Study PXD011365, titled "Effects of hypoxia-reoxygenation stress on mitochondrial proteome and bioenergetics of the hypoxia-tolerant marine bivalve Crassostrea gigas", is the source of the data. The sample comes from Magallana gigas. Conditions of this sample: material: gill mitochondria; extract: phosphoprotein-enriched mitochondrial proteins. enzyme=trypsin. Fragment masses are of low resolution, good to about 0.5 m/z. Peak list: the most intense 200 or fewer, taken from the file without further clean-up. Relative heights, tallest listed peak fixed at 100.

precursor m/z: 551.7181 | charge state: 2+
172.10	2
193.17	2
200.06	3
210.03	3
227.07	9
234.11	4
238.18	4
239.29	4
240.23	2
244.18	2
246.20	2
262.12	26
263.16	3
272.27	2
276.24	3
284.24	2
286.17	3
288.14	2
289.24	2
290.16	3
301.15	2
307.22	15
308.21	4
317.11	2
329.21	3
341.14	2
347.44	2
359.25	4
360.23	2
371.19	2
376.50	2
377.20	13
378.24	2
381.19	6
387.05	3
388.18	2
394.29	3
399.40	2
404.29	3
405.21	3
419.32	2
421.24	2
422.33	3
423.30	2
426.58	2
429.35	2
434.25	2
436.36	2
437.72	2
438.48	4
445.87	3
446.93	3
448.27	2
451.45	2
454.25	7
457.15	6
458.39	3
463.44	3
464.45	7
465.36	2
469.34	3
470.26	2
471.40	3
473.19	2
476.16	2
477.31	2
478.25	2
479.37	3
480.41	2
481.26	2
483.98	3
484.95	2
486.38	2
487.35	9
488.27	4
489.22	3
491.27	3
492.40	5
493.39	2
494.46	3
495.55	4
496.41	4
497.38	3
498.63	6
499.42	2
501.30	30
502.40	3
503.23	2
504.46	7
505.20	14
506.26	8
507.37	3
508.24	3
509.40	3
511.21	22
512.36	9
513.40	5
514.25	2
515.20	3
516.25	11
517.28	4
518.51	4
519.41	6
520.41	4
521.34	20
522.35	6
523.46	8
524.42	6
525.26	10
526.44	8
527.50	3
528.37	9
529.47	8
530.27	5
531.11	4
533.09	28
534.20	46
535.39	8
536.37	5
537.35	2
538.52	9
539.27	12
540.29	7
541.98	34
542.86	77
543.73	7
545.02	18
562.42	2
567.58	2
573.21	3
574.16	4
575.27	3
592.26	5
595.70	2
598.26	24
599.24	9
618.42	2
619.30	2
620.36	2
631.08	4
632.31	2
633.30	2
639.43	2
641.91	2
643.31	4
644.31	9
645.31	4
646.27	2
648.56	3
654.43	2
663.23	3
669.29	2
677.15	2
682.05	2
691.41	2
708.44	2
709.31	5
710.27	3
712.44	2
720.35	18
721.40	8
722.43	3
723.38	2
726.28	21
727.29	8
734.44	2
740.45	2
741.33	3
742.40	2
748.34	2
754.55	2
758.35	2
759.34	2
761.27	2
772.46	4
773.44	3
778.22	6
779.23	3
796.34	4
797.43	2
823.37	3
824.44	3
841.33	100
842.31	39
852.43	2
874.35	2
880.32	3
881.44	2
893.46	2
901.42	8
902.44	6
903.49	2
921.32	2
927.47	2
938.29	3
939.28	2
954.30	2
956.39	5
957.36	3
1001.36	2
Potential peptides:
1. TC(cam)DQSGFC(cam)K (99%)
Modified residues: carbamidomethylation on C2 and carbamidomethylation on C8; Theoretical neutral mass: 1101.4219 Da; Backbone bonds with an ion: 8 of 8; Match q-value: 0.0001; Observed mass: 1101.422 Da; Order taken from the database: none
Annotation:
ion	m/z
y2 +C(cam)K	307.22
y3 +F	454.25
y4 +G	511.21
y5 +S	598.26
y6 +Q	726.28
y7 +D	841.33
y8 +C(cam)	1001.36
y8^2	501.30
b2 +TC(cam)	262.12
b3 +D	377.20
b4 +Q	505.20
b5 +S	592.26
b7 +GF	796.34
b8 +C(cam)	956.39
y7-18	823.37
b5-18	574.16
b8-18	938.29
a2	234.11
precursor-18^2	542.86
b3 M+1	378.24
y4 M+1	512.36
y5 M+1	599.24
y6 M+1	727.29
b7 M+1	797.43
y7 M+1	842.31
b8 M+1	957.36